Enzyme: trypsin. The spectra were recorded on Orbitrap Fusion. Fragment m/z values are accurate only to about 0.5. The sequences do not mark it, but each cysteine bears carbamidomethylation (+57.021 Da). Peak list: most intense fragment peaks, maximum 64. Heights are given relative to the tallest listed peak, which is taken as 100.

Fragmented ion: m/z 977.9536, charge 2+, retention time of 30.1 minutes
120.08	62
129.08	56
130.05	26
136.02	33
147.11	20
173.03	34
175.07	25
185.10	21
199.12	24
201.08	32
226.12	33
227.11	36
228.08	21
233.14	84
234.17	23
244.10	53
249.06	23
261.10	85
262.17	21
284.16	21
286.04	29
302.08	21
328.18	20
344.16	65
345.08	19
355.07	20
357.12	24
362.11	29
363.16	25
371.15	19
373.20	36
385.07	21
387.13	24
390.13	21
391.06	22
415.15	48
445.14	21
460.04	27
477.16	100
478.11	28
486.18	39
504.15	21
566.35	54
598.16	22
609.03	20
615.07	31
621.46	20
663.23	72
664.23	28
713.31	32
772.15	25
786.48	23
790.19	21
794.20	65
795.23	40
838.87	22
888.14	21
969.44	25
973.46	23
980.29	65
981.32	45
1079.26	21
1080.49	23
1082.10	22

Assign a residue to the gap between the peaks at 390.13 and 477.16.
It works out to 87.03, which fits serine (S) (residue mass 87.03).

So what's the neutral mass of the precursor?
The value is 1953.893 Da, the product of (m/z − 1.00728) and 2.

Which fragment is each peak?
120.08 [imm. F], 129.08 [y1-18], 147.11 [y1], 233.14 [a2], 261.10 [y2 or b2], 344.16 [b3-18], 362.11 [b3], 390.13 [y3], 415.15 [b4-18], 477.16 [y4], 478.11 [y4 iso1], 486.18 [b5-18], 504.15 [b5], 663.23 [y5], 664.23 [y5 iso1], 794.20 [y6], 795.23 [y6 iso1], 980.29 [y7], 981.32 [y7 iso1]

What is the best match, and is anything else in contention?
LFTAAEGGEVWMWSENK (0.99)

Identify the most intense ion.
That peak, m/z 477.16, is y4: the last 4 residues (SENK), charge 1+.

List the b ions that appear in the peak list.
b3 and b5.

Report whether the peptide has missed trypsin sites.
There are none.